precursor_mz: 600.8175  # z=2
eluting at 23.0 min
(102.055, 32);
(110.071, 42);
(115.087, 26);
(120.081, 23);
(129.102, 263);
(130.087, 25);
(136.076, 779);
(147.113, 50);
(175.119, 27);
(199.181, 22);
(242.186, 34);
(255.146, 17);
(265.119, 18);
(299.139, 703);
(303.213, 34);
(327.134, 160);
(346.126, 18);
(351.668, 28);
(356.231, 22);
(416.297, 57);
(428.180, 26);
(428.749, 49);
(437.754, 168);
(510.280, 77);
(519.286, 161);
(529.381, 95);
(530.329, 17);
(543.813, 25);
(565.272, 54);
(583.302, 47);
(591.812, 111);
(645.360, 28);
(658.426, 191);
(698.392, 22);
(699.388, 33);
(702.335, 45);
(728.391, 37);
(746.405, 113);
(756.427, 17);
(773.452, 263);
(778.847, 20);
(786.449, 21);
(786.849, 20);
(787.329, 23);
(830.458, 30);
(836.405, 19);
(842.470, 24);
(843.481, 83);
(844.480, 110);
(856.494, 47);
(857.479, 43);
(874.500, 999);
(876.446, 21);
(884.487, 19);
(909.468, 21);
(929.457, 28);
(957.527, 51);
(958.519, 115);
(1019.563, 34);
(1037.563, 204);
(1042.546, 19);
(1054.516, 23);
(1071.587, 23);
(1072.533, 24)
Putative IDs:
- YYTDELLRK: 99%
Mods: none
Formula: C55H85N13O17
Theoretical neutral mass: 1199.6186 Da
Precursor mass error: +1.5 ppm
Intensity explained: 77%
Source protein: Regulatory protein MerR (Celly_0456, F0R9G9)
Order not fixed by the main ion series: none
Peaks accounted for: 147.113: y1 +K, 303.213: y2 +R, 416.297: y3 +L, 529.381: y4 +L, 658.426: y5 +E, 773.452: y6 +D, 874.500: y7 +T, 437.754: y7 2+, 1037.563: y8 +Y, 519.286: y8 2+, 327.134: b2 +YY, 428.180: b3 +T, 1054.516: b8, 129.102: y1-H2O, 130.087: y1-NH3, 756.427: y6-NH3, 856.494: y7-H2O, 857.479: y7-NH3, 428.749: y7-H2O 2+, 510.280: y8-H2O 2+, 299.139: a2, 591.812: prec-H2O 2+, 265.119: int. YT, 346.126: int. TDE, 102.055: immonium E, 136.076: immonium Y

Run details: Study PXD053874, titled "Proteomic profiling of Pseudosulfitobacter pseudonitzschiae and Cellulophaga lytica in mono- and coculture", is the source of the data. Species listed for the study: Cellulophaga lytica and Pseudosulfitobacter pseudonitzschiae. Sample conditions: material: cells from agar colonies; medium: RMAR agar (1.2% agar). Protease for the digest: trypsin. Instrument: Orbitrap Exploris 480, HCD.